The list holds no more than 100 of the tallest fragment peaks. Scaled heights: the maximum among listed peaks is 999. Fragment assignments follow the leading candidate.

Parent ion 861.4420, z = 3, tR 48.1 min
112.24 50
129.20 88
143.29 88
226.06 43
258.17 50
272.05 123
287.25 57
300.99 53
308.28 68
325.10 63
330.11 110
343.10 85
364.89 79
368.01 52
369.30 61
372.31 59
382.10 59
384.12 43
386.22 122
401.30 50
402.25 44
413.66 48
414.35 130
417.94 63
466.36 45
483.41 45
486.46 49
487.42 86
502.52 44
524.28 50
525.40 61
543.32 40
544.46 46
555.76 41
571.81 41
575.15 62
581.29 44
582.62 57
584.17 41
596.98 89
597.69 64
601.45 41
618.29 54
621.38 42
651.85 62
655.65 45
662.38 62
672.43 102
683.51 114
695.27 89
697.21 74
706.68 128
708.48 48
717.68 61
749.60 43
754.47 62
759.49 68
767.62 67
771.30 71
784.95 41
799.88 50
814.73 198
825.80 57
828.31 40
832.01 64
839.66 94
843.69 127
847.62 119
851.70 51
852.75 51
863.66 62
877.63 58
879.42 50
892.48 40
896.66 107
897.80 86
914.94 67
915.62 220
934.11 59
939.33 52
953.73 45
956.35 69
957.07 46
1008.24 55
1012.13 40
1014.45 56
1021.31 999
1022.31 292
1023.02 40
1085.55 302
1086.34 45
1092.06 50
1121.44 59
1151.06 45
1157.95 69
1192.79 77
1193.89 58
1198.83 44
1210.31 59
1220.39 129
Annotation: y1-H2O (129.20), b2 (143.29), b3 (272.05), b4 (343.10), a5 (386.22), b5 (414.35), b7-H2O (621.38), y6 (672.43), b8 (754.47), y19 2+ (1021.31), y20 2+ (1085.55), y23 2+ (1220.39)
Putative peptide: AAEAAKPDAGTLRVC[Carbamidomethyl]AAEQPPLSMK (90%)
Mods: carbamidomethylation on C15; Theoretical neutral mass: 2581.2992 Da; Cleavages seen: 7 of 24; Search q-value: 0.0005

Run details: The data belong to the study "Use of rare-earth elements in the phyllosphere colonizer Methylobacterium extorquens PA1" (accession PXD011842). The sample was taken from Methylorubrum extorquens PA1. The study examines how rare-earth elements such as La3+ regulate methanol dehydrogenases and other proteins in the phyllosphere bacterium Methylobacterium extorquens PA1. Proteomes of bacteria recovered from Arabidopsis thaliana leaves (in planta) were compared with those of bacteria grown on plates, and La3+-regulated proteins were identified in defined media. Digestion of the proteins employed trypsin. Acquisition details: instrument Orbitrap Fusion, fragmentation HCD. Fragment m/z values are accurate only to about 0.5.